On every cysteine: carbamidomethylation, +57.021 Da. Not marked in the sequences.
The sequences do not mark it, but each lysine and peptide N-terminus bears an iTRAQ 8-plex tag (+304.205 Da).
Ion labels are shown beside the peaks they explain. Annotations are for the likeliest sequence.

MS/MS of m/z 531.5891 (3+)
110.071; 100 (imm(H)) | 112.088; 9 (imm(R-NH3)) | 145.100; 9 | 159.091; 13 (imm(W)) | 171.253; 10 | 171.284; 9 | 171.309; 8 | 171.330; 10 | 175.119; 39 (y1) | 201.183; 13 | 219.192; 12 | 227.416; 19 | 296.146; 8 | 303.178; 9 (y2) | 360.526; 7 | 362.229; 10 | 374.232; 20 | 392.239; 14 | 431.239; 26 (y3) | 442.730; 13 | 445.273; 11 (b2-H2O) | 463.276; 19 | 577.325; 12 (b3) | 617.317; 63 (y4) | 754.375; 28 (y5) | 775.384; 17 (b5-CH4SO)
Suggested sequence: SANM[+15.9949]DHWQQR
Certainty: high, 99%
Other possibilities: none found
Chemical formula: C59[13C]7H101N22[15N]O21S; Calculated mass: 1591.7468 Da; Mass error: -0.9 ppm; Share of listed intensity explained: 64%; Bond coverage: 6 of 9; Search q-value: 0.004; Protein: Methionine adenosyltransferase 2 subunit beta (MAT2B, A0A8C2QS84); Residues: 291-300; Species: Capra hircus; Precursor neutral mass: 1591.745 Da; Order taken from the database: S1-N3, M4-D5

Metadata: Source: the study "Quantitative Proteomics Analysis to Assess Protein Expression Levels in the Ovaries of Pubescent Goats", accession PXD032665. The origin of the sample is Capra hircus. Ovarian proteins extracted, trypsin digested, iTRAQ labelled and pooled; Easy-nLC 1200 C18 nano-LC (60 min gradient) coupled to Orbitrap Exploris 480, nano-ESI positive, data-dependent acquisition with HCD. Experimental condition: strain: Anhui white goat; material: ovary; itraq mix: prepubertal and pubertal ovaries. Proteins were subjected to digestion with trypsin.